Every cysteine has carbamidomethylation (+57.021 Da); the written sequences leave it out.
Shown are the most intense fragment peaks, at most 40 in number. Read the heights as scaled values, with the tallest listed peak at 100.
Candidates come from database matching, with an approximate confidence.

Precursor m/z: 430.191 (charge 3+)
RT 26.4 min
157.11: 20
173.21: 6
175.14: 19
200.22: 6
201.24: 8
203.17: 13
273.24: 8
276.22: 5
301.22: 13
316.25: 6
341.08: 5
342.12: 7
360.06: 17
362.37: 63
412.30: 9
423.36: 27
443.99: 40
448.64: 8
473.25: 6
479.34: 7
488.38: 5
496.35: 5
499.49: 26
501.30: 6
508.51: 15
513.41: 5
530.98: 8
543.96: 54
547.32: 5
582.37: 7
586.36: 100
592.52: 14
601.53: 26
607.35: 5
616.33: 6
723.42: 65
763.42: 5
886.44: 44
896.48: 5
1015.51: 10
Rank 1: SDAEYHYFTR [high]
PTMs: none
Elemental formula: C58H77N15O19
Calculated monoisotopic mass: 1287.5520 Da
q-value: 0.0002
Neutral mass: 1287.551 Da
Fragment annotation:
- 157.11: y1-18
- 175.14: y1
- 203.17: b2
- 276.22: y2
- 362.37: y5^2
- 423.36: y3
- 443.99: y6^2
- 499.49: y7-18^2
- 508.51: y7^2
- 543.96: y8^2
- 586.36: y4
- 592.52: y9-18^2
- 601.53: y9^2
- 723.42: y5
- 886.44: y6
- 1015.51: y7

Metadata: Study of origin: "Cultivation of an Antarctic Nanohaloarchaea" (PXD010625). The sample: run type: fraction series; organism: Candidatus Nanohaloarchaeum antarcticus with Halorubrum lacusprofundi (enrichment co-culture); material: cells (whole cell protein extract); extract: SDS-PAGE gel slice, in-gel trypsin digest; fraction: gel slice 95-175 kDa. The proteins were cleaved with trypsin. Analysis was carried out on Orbitrap Fusion Lumos. Fragment tolerance: 0.5 m/z.